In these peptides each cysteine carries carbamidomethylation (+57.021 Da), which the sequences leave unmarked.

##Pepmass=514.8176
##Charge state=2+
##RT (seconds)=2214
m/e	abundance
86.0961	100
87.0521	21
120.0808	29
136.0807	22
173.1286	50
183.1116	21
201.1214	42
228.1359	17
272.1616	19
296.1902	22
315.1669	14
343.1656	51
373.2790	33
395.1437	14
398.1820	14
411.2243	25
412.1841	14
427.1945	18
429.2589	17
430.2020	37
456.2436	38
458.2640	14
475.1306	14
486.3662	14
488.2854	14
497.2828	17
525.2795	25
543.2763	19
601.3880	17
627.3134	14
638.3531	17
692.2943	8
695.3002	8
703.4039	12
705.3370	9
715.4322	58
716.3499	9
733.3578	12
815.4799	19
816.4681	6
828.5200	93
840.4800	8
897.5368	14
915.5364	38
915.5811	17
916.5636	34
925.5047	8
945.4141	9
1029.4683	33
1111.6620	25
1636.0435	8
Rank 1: ISLNDILIK
Est. probability: 0.99
Modifications: none | Precursor error: -6.9 ppm | Intensity explained: 49% | Cleavages seen: 6 of 8 | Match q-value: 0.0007 | Measured neutral mass: 1027.621 Da | Order not fixed by the main ion series: L7-K9
Explained peaks:
86.0961,imm L/I
173.1286,a2
183.1116,b2-H2O
201.1214,b2
315.1669,int(SLN)
373.2790,y3
411.2243,b4-NH3
456.2436,int(LNDI)
486.3662,y4
543.2763,b5
601.3880,y5
638.3531,b6-H2O
715.4322,y6
828.5200,y7
897.5368,y8-H2O
915.5364,y8

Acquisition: Organism of origin: Schistosoma haematobium. The sample: run type: fraction series; strain: Egyptian strain; extract: OFFGEL fraction, trypsin digest; fraction: 9. The proteins were cleaved with trypsin. Spectra from TripleTOF 5600.